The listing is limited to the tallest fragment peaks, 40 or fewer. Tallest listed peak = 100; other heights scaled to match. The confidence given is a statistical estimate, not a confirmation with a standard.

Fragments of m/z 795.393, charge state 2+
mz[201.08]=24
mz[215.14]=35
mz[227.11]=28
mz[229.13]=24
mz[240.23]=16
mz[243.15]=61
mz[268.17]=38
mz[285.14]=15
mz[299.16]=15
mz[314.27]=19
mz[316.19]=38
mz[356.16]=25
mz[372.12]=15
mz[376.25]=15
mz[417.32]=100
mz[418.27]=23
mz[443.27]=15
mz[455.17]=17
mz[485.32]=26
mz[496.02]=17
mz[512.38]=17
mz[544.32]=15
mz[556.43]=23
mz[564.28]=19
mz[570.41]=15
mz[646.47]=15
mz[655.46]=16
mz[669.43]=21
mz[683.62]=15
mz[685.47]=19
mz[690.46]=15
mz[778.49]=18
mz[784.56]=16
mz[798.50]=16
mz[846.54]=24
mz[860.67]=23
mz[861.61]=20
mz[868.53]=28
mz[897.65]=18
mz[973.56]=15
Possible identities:
  LELELAEVEM[Oxidation]PGLM (99%)
Modified residues: oxidation on M10
Elemental formula: C69H116N14O24S2
Calculated mass: 1588.7728 Da
Explained intensity: 38%
Backbone bonds with an ion: 8 of 13
Observed mass: 1588.771 Da
Specificity: one end was not made by the enzyme
Peaks accounted for:
y4 417.32
y5 564.28
b2 243.15
b3 356.16
b4 485.32
b6 669.43
b7 798.50
b8 897.65
a2 215.14
a5 570.41
y4+i 418.27

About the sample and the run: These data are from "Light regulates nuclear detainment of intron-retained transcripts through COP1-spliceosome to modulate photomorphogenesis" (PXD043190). Material from Arabidopsis thaliana was analysed. Experimental condition: genotype: DCS4 overexpression (Flag tag); treatment: immunoprecipitation bait DCS4 (Flag tag). The proteins were cleaved with trypsin. Instrument used: Orbitrap Fusion. Fragmentation used: HCD. The fragment scans are low resolution (about ±0.5 m/z).